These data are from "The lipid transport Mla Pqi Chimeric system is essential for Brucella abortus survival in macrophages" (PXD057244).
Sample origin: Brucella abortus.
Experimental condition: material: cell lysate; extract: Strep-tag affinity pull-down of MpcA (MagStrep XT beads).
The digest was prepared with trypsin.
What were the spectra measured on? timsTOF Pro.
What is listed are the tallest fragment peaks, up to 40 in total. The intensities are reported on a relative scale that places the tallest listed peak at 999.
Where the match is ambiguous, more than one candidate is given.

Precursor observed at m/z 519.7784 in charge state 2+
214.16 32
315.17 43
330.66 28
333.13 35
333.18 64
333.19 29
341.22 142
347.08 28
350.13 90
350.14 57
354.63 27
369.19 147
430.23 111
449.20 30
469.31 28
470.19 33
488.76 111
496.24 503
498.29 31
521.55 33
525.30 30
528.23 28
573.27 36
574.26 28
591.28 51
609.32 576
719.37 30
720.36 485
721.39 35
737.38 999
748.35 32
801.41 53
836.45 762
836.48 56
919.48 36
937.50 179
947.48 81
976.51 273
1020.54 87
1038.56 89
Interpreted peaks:
- y3 +GEK, 333.18
- y4 +Y, 496.24
- y5 +L, 609.32
- y6 +Q, 737.38
- y6++, 369.19
- y7 +V, 836.45
- y8 +T, 937.50
- b4, 430.23
- y3-H2O, 315.17
- y6-H2O, 719.37
- y6-NH3, 720.36
- b5-H2O, 525.30
- internal VQL, 341.22
Top hit: TTVQLYGEK - 0.99
PTMs: none; Chemical formula: C46H75N11O16; Bond coverage: 6 of 8; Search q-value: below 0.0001; Organism: Brucella abortus